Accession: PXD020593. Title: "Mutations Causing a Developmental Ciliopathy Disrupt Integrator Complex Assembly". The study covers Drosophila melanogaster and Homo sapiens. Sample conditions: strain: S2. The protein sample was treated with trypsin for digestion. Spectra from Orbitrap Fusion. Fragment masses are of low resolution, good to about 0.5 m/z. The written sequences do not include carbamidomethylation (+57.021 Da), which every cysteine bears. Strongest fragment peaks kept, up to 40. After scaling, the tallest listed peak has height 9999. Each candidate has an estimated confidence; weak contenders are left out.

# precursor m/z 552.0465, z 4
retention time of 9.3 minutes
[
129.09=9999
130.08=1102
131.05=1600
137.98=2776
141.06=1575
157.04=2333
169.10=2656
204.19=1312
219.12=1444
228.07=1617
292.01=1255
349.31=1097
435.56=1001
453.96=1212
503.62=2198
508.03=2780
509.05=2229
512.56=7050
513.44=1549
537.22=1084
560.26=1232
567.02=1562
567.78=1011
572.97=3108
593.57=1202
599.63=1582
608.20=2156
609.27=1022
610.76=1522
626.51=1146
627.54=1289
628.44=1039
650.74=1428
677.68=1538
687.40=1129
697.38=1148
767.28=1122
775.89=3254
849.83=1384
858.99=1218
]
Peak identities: y1-H2O 129.09 | y15(2+) 775.89 | b12-H2O(2+) 572.97 | a3 228.07 | a2 131.05 | b2-H2O 141.06 | y17(3+) 593.57 | y6 697.38 | y6(2+) 349.31
Likeliest peptide: SAPATVKPPANQSSATTSPHKK 0.99
Calculated mass: 2204.1549 Da
Error: +0.9 ppm
Matched intensity: 32%
Order not shown by the fragments: S1-T5, V6-K7, P8-T16, T17-K22